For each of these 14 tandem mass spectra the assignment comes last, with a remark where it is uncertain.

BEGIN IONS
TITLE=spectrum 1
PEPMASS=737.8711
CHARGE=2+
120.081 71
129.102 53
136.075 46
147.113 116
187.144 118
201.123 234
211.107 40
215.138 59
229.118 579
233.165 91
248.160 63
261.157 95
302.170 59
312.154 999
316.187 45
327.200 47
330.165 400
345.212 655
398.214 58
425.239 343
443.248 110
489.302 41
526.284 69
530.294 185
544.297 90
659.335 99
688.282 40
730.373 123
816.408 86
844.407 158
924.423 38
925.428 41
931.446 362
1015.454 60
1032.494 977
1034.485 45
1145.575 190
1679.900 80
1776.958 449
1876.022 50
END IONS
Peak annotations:
  147.113 y1 +K
  248.160 y2 +T
  345.212 y3 +P
  530.294 y5 +GQ
  659.335 y6 +E
  730.373 y7 +A
  844.407 y8 +N
  931.446 y9 +S
  1032.494 y10 +T
  1145.575 y11 +I
  229.118 b2 +[Formyl]-TV
  330.165 b3 +T
  443.248 b4 +I
  544.297 b5 +T
  816.408 b8 +SNA
  129.102 y1-H2O
  327.200 y3-H2O
  211.107 b2-H2O
  312.154 b3-H2O
  425.239 b4-H2O
  526.284 b5-H2O
  201.123 a2
  302.170 a3
  187.144 internal TI-CO
  215.138 internal TI
  316.187 internal TIT
Candidate peptides:
  [Formyl]-TVTITSNAEGQPTK	80%
  T[Formyl]VTITSNAEGQPTK	5%

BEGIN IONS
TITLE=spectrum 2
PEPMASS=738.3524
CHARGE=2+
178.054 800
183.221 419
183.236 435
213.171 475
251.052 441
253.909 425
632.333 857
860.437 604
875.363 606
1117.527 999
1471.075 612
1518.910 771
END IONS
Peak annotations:
  632.333 y5
  860.437 y7 +VE
  1117.527 y9 +EQ
Candidate peptides:
  ETQEQVENE[Carbamidomethyl]GKK	30%
  ETQEQVENEGK[Carbamidomethyl]K	5%

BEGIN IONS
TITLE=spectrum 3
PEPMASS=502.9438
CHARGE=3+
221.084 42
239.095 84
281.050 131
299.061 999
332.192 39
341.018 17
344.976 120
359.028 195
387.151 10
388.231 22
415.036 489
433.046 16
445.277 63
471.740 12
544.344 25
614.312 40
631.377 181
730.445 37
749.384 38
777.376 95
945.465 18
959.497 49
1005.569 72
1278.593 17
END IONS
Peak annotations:
  332.192 y3 +GQK
  445.277 y4 +L
  544.344 y5 +V
  631.377 y6 +S
  730.445 y7 +V
  614.312 b5
  777.376 b6 +Y
  945.465 b8-H2O
  749.384 a6
Candidate peptides:
  [Carbamidomethyl]-VKAEEYVSVLGQK	25%
  VKAEE[Carbamidomethyl]YVSVLGQK	20%
  VKAE[Carbamidomethyl]EYVSVLGQK	20%

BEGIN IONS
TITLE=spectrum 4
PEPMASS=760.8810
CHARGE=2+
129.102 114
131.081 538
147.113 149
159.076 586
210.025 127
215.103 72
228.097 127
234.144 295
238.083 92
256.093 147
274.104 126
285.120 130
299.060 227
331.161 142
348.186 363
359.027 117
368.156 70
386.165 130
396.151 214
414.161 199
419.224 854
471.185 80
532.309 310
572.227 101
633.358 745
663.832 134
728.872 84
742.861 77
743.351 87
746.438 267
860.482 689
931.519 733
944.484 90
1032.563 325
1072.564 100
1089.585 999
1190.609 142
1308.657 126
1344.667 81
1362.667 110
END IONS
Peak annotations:
  147.113 y1 +K
  234.144 y2 +S
  348.186 y3 +N
  419.224 y4 +A
  532.309 y5 +I
  633.358 y6 +T
  746.438 y7 +L
  860.482 y8 +N
  931.519 y9 +A
  1032.563 y10 +T
  1089.585 y11 +G
  1362.667 y14 +S[Formyl]GT
  159.076 b2 +SA
  274.104 b3 +S[Formyl]
  129.102 y1-H2O
  331.161 y3-NH3
  1072.564 y11-NH3
  1344.667 y14-H2O
  256.093 b3-H2O
  414.161 b5-H2O
  471.185 b6-H2O
  572.227 b7-H2O
  131.081 a2
Candidate peptides:
  SAS[Formyl]GTGTANLTIANSK	60%
  SASGT[Formyl]GTANLTIANSK	30%

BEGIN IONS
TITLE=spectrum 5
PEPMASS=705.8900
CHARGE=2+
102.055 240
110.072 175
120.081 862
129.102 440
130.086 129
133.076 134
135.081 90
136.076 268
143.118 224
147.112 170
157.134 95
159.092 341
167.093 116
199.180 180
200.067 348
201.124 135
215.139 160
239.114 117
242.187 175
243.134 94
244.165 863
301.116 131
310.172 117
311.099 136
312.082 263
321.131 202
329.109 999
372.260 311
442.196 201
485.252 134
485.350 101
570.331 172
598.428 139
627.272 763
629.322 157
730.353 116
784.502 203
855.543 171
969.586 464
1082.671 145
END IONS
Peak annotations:
  147.112 y1 +K
  244.165 y2 +P
  372.260 y3 +K
  598.428 y5 +IL
  784.502 y6 +W
  855.543 y7 +A
  969.586 y8 +N
  1082.671 y9 +L
  200.067 b2 +[Formyl]-GN
  329.109 b3 +E
  442.196 b4 +L
  627.272 b6 +NA
  129.102 y1-H2O
  130.086 y1-NH3
  311.099 b3-H2O
  312.082 b3-NH3
  301.116 a3
  215.139 internal EL-CO
  242.187 internal LK
  243.134 internal EL
  485.252 internal LNAW
  102.055 E immonium
  159.092 W immonium
Candidate peptides:
  [Formyl]-GNELNAWILKPK	90%
Explained intensity: 68%
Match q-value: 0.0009

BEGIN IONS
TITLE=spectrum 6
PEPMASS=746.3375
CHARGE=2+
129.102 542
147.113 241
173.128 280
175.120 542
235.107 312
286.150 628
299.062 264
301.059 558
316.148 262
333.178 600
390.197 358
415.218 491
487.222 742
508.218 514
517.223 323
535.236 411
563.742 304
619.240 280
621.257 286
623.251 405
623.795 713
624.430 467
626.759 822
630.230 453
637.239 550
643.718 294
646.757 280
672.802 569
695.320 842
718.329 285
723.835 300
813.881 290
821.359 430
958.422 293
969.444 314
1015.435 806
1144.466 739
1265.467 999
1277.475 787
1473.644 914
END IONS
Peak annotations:
  147.113 y1 +K
  333.178 y3 +S[Formyl]A
  390.197 y4 +G
  821.359 y8
  958.422 y9 +H
  1015.435 y10 +G
  508.218 y10(2+)
  1144.466 y11 +E
  672.802 y13(2+) +SI
  235.107 b2 +FS
  129.102 y1-H2O
  316.148 y3-NH3
  563.742 y11-H2O(2+)
Candidate peptides:
  FSIEGHTDNTGS[Formyl]AK	85%
Explained intensity: 31%
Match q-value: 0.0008

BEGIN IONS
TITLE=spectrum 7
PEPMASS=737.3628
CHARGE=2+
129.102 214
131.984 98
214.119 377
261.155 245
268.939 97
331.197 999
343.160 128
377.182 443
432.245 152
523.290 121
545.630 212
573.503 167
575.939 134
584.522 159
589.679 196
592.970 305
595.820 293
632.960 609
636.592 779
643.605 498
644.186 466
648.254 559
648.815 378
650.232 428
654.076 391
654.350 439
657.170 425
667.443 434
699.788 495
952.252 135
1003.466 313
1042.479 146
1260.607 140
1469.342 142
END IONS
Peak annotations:
  331.197 y3 +PSK
  432.245 y4 +T
  1003.466 y9
  1260.607 y11 +EK
  214.119 b2 +VN
  343.160 b3 +E
  1042.479 b9
  129.102 y1-H2O
Candidate peptides:
  VNEKDD[Carbamidomethyl]NAVTPSK	20%
  VNEKD[Carbamidomethyl]DNAVTPSK	20%

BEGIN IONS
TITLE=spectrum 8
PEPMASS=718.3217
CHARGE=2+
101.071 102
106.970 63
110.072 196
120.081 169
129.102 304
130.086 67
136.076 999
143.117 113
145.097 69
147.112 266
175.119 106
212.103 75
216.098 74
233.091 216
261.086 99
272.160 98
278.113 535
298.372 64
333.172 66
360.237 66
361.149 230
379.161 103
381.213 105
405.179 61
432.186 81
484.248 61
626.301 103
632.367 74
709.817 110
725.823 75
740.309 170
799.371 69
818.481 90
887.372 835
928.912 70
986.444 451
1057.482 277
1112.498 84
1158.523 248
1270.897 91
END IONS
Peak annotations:
  147.112 y1 +K
  381.213 y3 +YA
  740.309 y6 +S[Formyl]DE
  887.372 y7 +F
  986.444 y8 +V
  1057.482 y9 +A
  1158.523 y10 +T
  278.113 b2 +YN
  379.161 b3 +T
  129.102 y1-H2O
  130.086 y1-NH3
  261.086 b2-NH3
  361.149 b3-H2O
  432.186 b4-H2O
  216.098 internal NT
  272.160 internal TAV
  120.081 F immonium
  136.076 Y immonium
Candidate peptides:
  YNTAVFS[Formyl]DEYAK	85%
Explained intensity: 72%
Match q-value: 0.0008

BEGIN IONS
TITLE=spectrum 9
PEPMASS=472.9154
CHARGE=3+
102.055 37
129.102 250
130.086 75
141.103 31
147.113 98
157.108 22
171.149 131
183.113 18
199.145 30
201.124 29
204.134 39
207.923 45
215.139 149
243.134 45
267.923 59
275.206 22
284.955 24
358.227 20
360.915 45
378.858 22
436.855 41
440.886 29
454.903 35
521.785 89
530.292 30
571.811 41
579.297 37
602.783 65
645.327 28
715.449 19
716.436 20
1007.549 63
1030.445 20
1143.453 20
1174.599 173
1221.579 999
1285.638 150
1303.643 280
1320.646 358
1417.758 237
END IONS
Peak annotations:
  147.113 y1 +K
  275.206 y2 +K
  530.292 y8(2+)
  1174.599 y9 +D
  1303.643 y10 +E
  243.134 b2 +LE
  129.102 y1-H2O
  130.086 y1-NH3
  521.785 y8-NH3(2+)
  579.297 y9-NH3(2+)
  1285.638 y10-H2O
  215.139 a2
  102.055 E immonium
Candidate peptides:
  LEDQKD[Carbamidomethyl]ENIKK	35%
  LEDQKDE[Carbamidomethyl]NIKK	30%
  LEDQK[Carbamidomethyl]DENIKK	5%

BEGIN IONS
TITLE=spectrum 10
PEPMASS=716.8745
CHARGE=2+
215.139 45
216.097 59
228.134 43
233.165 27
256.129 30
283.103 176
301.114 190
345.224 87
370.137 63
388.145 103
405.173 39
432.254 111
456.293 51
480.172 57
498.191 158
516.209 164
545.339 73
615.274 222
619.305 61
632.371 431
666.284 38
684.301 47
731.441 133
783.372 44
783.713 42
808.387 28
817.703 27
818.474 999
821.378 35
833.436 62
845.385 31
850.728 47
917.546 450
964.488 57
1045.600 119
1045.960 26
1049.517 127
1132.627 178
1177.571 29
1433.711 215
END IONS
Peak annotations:
  345.224 y3 +GIR
  432.254 y4 +S
  545.339 y5 +L
  632.371 y6 +S
  731.441 y7 +V
  818.474 y8 +S
  917.546 y9 +V
  1045.600 y10 +Q
  1132.627 y11 +S
  301.114 b3 +[Formyl]-SGQ
  388.145 b4 +S
  516.209 b5 +Q
  615.274 b6 +V
  283.103 b3-H2O
  370.137 b4-H2O
  498.191 b5-H2O
  684.301 b7-H2O
  783.372 b8-H2O
  216.097 internal QS
  228.134 internal QV
Candidate peptides:
  [Formyl]-SGQSQVSVSLSGIR	55%
  S[Formyl]GQSQVSVSLSGIR	30%

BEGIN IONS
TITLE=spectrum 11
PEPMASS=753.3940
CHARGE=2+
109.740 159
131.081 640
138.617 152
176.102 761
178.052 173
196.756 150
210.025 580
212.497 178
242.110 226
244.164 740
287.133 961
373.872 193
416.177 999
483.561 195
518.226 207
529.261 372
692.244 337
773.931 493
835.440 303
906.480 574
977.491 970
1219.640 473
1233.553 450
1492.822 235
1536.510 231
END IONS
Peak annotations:
  835.440 y8
  906.480 y9 +A
  1219.640 y12 +EIA
  287.133 b2 +[Carbamidomethyl]-TQ
  416.177 b3 +E
  529.261 b4 +I
  131.081 a1
Candidate peptides:
  [Carbamidomethyl]-TQEIAATSSTVNVK	40%

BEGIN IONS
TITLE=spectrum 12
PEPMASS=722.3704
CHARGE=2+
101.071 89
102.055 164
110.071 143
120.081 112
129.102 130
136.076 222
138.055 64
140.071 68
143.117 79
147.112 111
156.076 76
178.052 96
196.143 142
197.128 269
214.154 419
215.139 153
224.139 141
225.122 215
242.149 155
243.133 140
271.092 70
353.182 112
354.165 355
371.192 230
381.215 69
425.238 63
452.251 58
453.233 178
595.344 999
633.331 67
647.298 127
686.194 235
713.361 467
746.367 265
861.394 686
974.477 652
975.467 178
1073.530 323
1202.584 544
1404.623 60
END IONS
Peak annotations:
  147.112 y1 +K
  647.298 y5
  746.367 y6 +V
  861.394 y7 +D
  974.477 y8 +L
  1202.584 y10 +EV
  242.149 b2 +QL
  371.192 b3 +E
  129.102 y1-H2O
  224.139 b2-H2O
  225.122 b2-NH3
  353.182 b3-H2O
  354.165 b3-NH3
  452.251 b4-H2O
  453.233 b4-NH3
  101.071 a1
  214.154 a2
  713.361 p-H2O(2+)
  215.139 internal LE-CO
  243.133 internal LE
  102.055 E immonium
Candidate peptides:
  QLEVLDVNEE[Carbamidomethyl]AK	35%
  QLEVLDVNE[Carbamidomethyl]EAK	35%

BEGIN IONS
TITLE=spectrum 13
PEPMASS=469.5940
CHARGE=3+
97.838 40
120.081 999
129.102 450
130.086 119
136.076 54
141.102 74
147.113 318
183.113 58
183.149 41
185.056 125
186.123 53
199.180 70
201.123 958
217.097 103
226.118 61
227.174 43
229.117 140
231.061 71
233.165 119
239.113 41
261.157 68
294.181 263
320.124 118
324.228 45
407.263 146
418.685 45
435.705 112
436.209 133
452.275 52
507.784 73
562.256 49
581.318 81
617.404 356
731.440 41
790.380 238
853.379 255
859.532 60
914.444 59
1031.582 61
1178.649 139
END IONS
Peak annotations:
  147.113 y1 +K
  294.181 y2 +F
  407.263 y3 +L
  617.404 y5 +PL
  731.440 y6 +N
  859.532 y7 +K
  1031.582 y8 +D[Carbamidomethyl]
  1178.649 y9 +F
  229.117 b2 +DL
  790.380 b6
  129.102 y1-H2O
  130.086 y1-NH3
  507.784 y8-NH3(2+)
  581.318 y9-NH3(2+)
  435.705 b7-NH3(2+)
  201.123 a2
  199.180 internal LL-CO
  227.174 internal LL
  233.165 internal LF-CO
  261.157 internal LF
  320.124 internal FD[Carbamidomethyl]
  324.228 internal PLL
  562.256 internal FD[Carbamidomethyl]KN
  120.081 F immonium
Candidate peptides:
  DLFD[Carbamidomethyl]KNPLLFK	70%

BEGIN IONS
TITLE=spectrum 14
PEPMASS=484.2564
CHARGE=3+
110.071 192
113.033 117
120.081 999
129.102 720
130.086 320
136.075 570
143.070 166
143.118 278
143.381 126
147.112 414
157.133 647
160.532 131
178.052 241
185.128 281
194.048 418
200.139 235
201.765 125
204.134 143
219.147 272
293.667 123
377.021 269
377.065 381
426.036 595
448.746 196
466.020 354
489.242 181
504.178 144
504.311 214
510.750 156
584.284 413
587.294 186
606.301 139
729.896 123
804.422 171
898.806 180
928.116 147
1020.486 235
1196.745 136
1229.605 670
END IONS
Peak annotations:
  147.112 y1 +K
  504.311 y4 +TAK[Carbamidomethyl]
  804.422 y7 +NAD
  1020.486 y9 +SE
  510.750 y9(2+)
  584.284 y10(2+) +F
  185.128 b2 +IA
  129.102 y1-H2O
  130.086 y1-NH3
  157.133 a2
  120.081 F immonium
Candidate peptides:
  IAVFSENADTAK[Carbamidomethyl]K	60%
  IAVFSENAD[Carbamidomethyl]TAKK	10%

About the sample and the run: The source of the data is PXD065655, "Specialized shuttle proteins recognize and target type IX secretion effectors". Organism of origin: Flavobacterium johnsoniae. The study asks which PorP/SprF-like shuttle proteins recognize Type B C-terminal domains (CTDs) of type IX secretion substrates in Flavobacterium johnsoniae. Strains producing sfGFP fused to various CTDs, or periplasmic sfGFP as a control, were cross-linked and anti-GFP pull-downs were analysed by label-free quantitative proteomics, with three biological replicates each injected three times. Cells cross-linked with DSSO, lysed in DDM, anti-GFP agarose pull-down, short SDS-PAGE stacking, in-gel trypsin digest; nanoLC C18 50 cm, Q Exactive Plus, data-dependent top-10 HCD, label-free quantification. Protein cleavage by trypsin. Run on Q Exactive Plus. Peaks come from MaxQuant's processed lists, in which most multiply charged fragments are given as 1+.